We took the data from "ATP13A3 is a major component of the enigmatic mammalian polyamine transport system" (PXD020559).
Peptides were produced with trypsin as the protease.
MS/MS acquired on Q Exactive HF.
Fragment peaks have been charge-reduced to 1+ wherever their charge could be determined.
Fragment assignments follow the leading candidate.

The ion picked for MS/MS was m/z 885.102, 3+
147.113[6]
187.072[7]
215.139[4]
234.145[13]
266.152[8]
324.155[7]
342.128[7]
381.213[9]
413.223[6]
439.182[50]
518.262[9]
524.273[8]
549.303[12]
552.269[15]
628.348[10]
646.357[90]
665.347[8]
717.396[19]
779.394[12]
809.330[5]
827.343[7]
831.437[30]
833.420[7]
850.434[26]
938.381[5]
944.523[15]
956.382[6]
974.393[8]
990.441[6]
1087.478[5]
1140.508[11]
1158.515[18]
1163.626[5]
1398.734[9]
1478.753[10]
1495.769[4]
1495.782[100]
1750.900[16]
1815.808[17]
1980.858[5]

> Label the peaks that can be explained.
mz,ion
147.113,y1
234.145,y2
381.213,y3
549.303,y5
646.357,y6
717.396,y7
831.437,y8
944.523,y9
1398.734,y13
1495.782,y14
974.393,b9
1087.478,b10
1158.515,b11
266.152,y5-18^2+
628.348,y6-18
1478.753,y14-17
827.343,b8-18
956.382,b9-18
1140.508,b11-18
215.139,a2
187.072,internal-GE
324.155,internal-PPE
342.128,internal-PED
439.182,internal-PPED
552.269,internal-PPEDL
665.347,internal-PPEDLL

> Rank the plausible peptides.
ELGEGEETELAPPEDLLNAPPAFSK - confident

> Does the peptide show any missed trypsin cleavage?
Count: 0.

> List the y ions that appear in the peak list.
y1, y2, y3, y5, y6, y7, y8, y9, y13 and y14.